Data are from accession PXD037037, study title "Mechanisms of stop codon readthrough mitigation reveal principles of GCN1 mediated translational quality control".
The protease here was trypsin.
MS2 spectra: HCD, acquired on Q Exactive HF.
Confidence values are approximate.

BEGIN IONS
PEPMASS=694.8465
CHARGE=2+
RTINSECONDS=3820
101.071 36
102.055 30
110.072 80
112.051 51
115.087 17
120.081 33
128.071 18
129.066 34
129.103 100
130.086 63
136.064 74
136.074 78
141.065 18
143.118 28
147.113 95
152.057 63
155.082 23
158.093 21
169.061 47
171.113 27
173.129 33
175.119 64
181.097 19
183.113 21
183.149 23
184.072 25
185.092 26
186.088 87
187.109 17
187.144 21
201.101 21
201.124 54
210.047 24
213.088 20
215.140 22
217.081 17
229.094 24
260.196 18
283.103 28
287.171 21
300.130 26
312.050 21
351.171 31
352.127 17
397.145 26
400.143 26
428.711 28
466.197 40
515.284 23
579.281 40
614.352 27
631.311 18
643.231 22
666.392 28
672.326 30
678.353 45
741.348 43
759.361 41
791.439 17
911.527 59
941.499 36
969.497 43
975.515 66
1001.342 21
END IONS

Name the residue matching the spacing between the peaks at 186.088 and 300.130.
The residue mass of asparagine (N) is 114.043, which matches the gap of 114.042.

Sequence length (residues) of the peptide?
13 residues long.

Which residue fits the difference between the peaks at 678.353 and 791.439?
Taking the difference yields 113.086, in agreement with leucine or isoleucine (L/I), residue mass 113.084.

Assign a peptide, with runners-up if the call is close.
GQNNPSLVIDGM[+15.9949]K 0.99

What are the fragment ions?
147.113 -> y1+, 351.171 -> y3+, 466.197 -> y4+, 579.281 -> y5+, 678.353 -> y6+, 791.439 -> y7+, 975.515 -> y9+, 186.088 -> b2+, 300.130 -> b3+, 129.103 -> y1-H2O+, 130.086 -> y1-NH3+, 287.171 -> y3-CH4SO+, 515.284 -> y5-CH4SO+, 614.352 -> y6-CH4SO+, 911.527 -> y9-CH4SO+, 169.061 -> b2-NH3+, 283.103 -> b3-NH3+, 397.145 -> b4-NH3+, 158.093 -> a2+, 101.071 -> imm(Q)

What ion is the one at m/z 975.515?
What appears at m/z 975.515 is y9+, namely the last 9 residues (PSLVIDGMK), charge 1+.

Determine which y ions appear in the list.
y1, y3, y4, y5, y6, y7 and y9.

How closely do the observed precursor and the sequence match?
The m/z should be 694.8456 in theory, so the error is +1.4 ppm.

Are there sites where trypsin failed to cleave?
There are none.